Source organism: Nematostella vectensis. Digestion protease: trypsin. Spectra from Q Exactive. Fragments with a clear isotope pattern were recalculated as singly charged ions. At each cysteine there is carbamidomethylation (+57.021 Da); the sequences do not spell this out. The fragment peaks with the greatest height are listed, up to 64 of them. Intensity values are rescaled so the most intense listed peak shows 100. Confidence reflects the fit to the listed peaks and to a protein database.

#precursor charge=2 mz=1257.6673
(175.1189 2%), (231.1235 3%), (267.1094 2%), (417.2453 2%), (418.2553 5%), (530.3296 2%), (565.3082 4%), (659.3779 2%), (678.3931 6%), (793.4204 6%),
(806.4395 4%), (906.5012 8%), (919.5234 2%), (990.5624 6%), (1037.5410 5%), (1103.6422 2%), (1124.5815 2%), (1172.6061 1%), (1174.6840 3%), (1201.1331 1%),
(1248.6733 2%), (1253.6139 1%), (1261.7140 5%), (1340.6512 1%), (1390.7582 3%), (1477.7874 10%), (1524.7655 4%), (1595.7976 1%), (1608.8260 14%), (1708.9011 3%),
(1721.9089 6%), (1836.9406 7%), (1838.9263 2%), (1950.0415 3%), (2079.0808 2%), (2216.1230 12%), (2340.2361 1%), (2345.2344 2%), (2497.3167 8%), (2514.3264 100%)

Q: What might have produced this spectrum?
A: IGKHELDIMSESAIAIFEIIER, 0.99

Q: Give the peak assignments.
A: y(1) at 175.12, internal HE at 267.11, y(3) at 417.25, b(4)-H2O at 418.26, y(4) at 530.33, b(5) at 565.31, y(5) at 659.38, b(6) at 678.39, b(7) at 793.42, y(6) at 806.44, b(8) at 906.50, y(7) at 919.52, y(8) at 990.56, b(9) at 1037.54, y(9) at 1103.64, b(10) at 1124.58, y(20) 2+ at 1172.61, y(10) at 1174.68, y(21) 2+ at 1201.13, precursor-H2O 2+ at 1248.67, b(11) at 1253.61, y(11) at 1261.71, b(12) at 1340.65, y(12) at 1390.76, y(13) at 1477.79, b(14) at 1524.77, b(15) at 1595.80, y(14) at 1608.83, b(16) at 1708.90, y(15) at 1721.91, y(16) at 1836.94, b(17)-NH3 at 1838.93, y(17) at 1950.04, y(18) at 2079.08, y(19) at 2216.12, b(21) at 2340.24, precursor at 2514.33

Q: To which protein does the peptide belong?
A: PurE domain-containing protein (NEMVEDRAFT_v1g142804, A7T273), residues 155 to 176.

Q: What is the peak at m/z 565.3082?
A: That's b(5) at m/z 565.3082, in other words the first 5 residues (IGKHE), charge 1+.